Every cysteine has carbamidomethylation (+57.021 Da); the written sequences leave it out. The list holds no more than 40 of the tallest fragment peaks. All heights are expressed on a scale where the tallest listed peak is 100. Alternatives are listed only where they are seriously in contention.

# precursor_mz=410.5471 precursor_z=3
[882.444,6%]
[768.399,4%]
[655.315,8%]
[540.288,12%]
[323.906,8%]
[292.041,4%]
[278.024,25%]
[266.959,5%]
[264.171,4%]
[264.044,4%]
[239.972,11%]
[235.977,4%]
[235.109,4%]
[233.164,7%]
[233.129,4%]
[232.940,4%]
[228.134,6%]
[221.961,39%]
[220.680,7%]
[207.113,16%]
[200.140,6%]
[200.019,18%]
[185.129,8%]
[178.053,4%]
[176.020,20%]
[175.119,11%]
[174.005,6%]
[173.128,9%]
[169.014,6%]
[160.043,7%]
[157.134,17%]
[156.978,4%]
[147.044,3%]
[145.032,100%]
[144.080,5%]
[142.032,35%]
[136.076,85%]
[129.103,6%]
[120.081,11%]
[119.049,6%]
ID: YALNIDHIDR
Estimated probability: 0.99
Other contenders: -
Mods: none
Precursor error: -0.5 ppm
Matched intensity: 26%
Bond coverage: 6 of 9
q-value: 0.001
Matched peaks: 136.076 is immonium Y, 175.119 is y1, 207.113 is a2, 235.109 is b2, 540.288 is y4, 655.315 is y5, 768.399 is y6, 882.444 is y7

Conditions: The peptides result from digestion with trypsin. The data come from Orbitrap Fusion. Multiply charged fragments may be listed at their singly charged m/z, since the data were charge-deconvoluted.